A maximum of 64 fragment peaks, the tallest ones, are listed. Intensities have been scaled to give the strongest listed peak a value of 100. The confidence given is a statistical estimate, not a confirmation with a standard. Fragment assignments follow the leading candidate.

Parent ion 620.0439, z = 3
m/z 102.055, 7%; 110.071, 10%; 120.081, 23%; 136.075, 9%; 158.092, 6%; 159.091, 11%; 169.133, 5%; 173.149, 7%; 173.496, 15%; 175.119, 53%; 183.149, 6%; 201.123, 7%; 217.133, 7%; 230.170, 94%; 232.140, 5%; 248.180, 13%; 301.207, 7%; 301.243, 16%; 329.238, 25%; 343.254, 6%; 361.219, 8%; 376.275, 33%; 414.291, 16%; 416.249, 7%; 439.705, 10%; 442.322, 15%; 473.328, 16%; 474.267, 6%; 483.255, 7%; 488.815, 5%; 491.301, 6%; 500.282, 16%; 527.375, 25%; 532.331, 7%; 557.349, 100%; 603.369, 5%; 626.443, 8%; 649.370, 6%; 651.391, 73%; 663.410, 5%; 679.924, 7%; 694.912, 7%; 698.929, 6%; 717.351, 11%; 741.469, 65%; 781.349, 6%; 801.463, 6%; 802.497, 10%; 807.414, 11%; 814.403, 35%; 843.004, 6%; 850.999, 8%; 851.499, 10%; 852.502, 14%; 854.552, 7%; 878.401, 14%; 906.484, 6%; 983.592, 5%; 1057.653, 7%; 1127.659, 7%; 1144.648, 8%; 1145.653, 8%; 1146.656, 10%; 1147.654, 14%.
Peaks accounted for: [(120.081, "immonium F"), (158.092, "y1-NH3"), (175.119, "y1"), (230.170, "intact tag"), (301.243, "a1"), (329.238, "b1"), (442.322, "b2"), (483.255, "y4-NH3"), (500.282, "y4"), (557.349, "b3"), (651.391, "y9++"), (679.924, "b8++"), (801.463, "b5"), (802.497, "int PFTVK[TMT6plex]"), (1057.653, "y7")]
Leading candidate: [TMT6plex]-VLDPFTVK[TMT6plex]PLDR
Confidence: secure
Next best: none
Modified residues: a TMT 6/10/11-plex tag on the N-terminus and a TMT 6/10/11-plex tag on K8
Formula: C81[13C]8H146N18[15N]2O22
Precursor error: -1.7 ppm
Matched intensity: 46%
Cleavages seen: 6 of 11
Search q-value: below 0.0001
Residues whose order the peaks leave open: P4-F5, T6-K8, P9-D11
Probably co-isolated: [TMT6plex]-AILVDLEPGTM[Oxidation]DSVR (3+), giving y3 361.219, b2 414.291, b3 527.375, b4 626.443, b5 741.469, y7 781.349, b6 854.552, y8 878.401, b7 983.592

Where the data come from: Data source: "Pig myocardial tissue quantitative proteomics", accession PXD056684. The sample derives from Sus scrofa domesticus. Sample details: strain: Large White; material: myocardial tissue. Peptides were produced with trypsin as the protease. Acquired on Orbitrap Fusion with HCD.